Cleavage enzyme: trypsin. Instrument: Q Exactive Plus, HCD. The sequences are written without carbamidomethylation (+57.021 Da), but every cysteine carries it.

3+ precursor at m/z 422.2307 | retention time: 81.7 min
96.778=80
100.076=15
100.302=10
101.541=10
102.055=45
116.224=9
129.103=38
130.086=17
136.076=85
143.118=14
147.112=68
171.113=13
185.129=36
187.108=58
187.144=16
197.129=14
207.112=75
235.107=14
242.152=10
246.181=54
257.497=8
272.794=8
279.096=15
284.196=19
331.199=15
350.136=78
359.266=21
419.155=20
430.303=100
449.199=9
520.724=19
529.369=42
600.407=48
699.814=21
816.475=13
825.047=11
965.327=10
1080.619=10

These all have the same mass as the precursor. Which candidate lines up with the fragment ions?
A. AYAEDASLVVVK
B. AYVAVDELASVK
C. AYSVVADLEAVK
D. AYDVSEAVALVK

D

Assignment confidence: 0.99
Identified fragments:
102.055 E immonium
129.103 y1-H2O
130.086 y1-NH3
136.076 Y immonium
143.118 internal AV-CO
147.112 y1
171.113 internal AV
185.129 internal AL
187.108 internal VS
207.112 a2
235.107 b2
242.152 internal AVA
246.181 y2
279.096 internal YD
284.196 internal VAL
350.136 b3
359.266 y3
430.303 y4
449.199 b4
529.369 y5
600.407 y6
816.475 y8